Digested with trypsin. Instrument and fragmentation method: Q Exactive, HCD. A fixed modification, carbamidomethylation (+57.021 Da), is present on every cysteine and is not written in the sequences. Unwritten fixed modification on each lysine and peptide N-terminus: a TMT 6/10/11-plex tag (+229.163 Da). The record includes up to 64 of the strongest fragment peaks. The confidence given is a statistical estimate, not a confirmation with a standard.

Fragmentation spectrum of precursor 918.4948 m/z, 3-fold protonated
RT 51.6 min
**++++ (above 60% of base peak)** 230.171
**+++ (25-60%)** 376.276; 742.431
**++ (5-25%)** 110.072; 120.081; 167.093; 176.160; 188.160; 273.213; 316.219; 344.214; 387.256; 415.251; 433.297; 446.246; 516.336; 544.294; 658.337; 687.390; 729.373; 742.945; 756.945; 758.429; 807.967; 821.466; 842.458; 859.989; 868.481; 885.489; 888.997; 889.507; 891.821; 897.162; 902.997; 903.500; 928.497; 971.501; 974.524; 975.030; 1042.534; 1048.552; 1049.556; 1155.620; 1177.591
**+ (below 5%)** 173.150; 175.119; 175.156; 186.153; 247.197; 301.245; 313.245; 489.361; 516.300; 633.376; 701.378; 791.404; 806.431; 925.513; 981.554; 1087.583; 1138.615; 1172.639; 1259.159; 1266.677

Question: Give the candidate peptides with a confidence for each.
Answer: NAENAIEALKEYE(+14.02)PEM(+15.99)GK [very likely, 85%]

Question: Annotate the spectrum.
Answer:
m/z 230.17: cleaved tag
m/z 742.43: y5-CH4SO
m/z 376.28: y1
m/z 897.16: parent-CH4SO^3
m/z 903.50: b12^2+i
m/z 344.21: b1
m/z 821.47: b11^2
m/z 729.37: b5
m/z 544.29: b3
m/z 516.34: y3-CH4SO
m/z 971.50: b7
m/z 658.34: b4
m/z 756.95: b10^2
m/z 433.30: y2
m/z 842.46: b6
m/z 1042.53: b8
m/z 975.03: b13^2+i
m/z 903.00: b12^2
m/z 387.26: a2
m/z 415.25: b2
m/z 1049.56: y7-CH4SO+i
m/z 974.52: b13^2
m/z 1048.55: y7-CH4SO
m/z 885.49: y6-CH4SO
m/z 1177.59: y8-CH4SO
m/z 316.22: a1
m/z 1155.62: b9
m/z 1087.58: b15^2
m/z 701.38: a5
m/z 516.30: a3
m/z 806.43: y5